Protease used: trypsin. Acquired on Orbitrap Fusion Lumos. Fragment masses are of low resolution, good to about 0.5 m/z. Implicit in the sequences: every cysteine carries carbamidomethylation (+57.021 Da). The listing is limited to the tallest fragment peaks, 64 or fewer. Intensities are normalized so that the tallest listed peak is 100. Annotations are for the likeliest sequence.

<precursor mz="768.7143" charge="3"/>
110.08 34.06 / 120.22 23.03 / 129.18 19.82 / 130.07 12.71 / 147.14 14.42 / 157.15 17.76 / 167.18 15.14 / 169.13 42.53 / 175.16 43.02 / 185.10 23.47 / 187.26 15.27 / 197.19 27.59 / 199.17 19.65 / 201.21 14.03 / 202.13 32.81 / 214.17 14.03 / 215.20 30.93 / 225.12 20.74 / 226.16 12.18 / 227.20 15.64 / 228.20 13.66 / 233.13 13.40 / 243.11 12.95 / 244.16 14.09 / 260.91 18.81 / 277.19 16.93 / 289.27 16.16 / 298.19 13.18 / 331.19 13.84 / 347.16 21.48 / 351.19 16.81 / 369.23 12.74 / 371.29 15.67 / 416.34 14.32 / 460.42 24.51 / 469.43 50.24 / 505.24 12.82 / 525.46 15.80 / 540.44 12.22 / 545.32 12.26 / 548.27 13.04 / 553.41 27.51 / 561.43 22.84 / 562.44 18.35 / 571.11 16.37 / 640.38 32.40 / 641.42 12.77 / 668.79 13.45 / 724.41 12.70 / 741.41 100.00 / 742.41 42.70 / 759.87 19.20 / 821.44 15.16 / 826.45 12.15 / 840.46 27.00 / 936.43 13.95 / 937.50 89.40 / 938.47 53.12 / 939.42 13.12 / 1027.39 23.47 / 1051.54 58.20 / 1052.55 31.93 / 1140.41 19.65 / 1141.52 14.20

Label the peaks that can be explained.
y1 +R at 175.16, y3 +QL at 416.34, y4 +H at 553.41, y4²⁺ at 277.19, y5 +S at 640.38, y6 +T at 741.41, y6²⁺ at 371.29, y7 +V at 840.46, y8 +P at 937.50, y8²⁺ at 469.43, y9 +N at 1051.54, b2 +SN at 202.13, b3 +S at 289.27, b9 at 1027.39, b10 +L at 1140.41, y1-H2O at 157.15, b2-NH3 at 185.10, imm(H) at 110.08, y5 isotope at 641.42, y6 isotope at 742.41, y8 isotope at 938.47, y9 isotope at 1052.55, b10 isotope at 1141.52

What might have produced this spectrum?
SNSPWSHCALLNPVTSHQLR - 99%